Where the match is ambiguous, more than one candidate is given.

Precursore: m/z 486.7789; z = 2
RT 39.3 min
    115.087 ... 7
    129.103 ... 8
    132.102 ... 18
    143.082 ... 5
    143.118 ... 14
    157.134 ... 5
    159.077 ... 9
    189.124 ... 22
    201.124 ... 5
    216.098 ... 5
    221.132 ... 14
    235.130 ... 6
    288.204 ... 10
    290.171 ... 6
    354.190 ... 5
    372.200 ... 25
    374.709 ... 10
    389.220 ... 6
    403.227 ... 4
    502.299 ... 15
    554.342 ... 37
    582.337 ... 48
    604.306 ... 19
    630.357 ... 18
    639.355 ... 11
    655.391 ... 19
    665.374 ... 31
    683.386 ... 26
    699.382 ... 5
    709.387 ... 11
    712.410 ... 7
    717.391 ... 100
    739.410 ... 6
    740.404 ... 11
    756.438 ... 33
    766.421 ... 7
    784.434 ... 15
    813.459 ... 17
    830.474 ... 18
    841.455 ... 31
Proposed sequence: RQSPLTTGL [0.99]
Chemical formula: C41H73N13O14 | Theoretical neutral mass: 971.5400 Da | Precursor error: +3.3 ppm | Share of listed intensity explained: 52% | Cleavages seen: 6 of 8 | Taxon: Homo sapiens
Fragment annotation: 582.337 b5+, 554.342 a5+, 756.438 a7+, 841.455 b8+, 665.374 b6-H2O+, 683.386 b6+, 372.200 b3+, 189.124 y2+, 655.391 a6+, 132.102 y1+, 813.459 a8+, 784.434 b7+, 766.421 b7-H2O+, 235.130 b4++, 290.171 y3+, 354.190 b3-H2O+

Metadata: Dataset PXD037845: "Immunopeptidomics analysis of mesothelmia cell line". Species of origin: Homo sapiens. Protease digestion: not performed. Run on Orbitrap Fusion.